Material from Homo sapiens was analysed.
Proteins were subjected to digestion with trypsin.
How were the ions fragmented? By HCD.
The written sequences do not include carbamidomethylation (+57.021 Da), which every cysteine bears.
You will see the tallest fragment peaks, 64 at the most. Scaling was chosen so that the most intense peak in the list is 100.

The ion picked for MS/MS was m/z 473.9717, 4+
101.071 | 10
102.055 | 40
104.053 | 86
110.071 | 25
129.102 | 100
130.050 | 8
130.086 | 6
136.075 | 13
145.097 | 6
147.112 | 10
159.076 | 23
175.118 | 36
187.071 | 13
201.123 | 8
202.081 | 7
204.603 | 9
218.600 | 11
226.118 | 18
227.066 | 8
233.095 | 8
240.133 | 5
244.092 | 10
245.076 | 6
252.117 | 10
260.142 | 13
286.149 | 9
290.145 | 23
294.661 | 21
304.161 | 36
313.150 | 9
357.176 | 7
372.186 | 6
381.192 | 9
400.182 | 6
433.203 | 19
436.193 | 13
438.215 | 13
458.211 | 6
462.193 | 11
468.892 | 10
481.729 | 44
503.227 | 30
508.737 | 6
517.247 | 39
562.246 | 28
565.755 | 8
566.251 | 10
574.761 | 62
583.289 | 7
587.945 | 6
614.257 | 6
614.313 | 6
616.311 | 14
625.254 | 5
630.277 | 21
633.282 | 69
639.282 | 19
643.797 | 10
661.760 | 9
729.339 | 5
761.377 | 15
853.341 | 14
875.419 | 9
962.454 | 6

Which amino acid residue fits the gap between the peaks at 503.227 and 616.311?
The residue mass of leucine or isoleucine (L/I) is 113.084, which matches the gap of 113.084.

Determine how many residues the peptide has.
The peptide is 16 residues long.

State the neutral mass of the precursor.
1891.858 Da, which is the difference m/z − 1.00728 multiplied by 4.

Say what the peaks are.
101.071 -> imm(Q) | 102.055 -> imm(E) | 104.053 -> imm(M) | 159.076 -> internal AS | 175.118 -> y1 | 187.071 -> internal DA | 202.081 -> internal SN | 227.066 -> internal ED-H2O | 244.092 -> internal QD | 245.076 -> internal ED | 252.117 -> b4 2+ | 260.142 -> b2 | 286.149 -> y2-H2O | 304.161 -> y2 | 357.176 -> internal QDL | 372.186 -> y6-H2O 2+ | 381.192 -> y6 2+ | 433.203 -> y3 | 438.215 -> y7 2+ | 481.729 -> y8 2+ | 503.227 -> b4 | 508.737 -> y9-NH3 2+ | 517.247 -> y9 2+ | 562.246 -> y4 | 565.755 -> y10-H2O 2+ | 566.251 -> y10-NH3 2+ | 574.761 -> y10 2+ | 587.945 -> y15 3+ | 616.311 -> b5 | 630.277 -> y11-H2O 2+ | 633.282 -> y5 | 639.282 -> y11 2+ | 761.377 -> y6 | 875.419 -> y7 | 962.454 -> y8

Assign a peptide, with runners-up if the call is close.
MKQDLEDASNKAEEER (almost certain, 99%)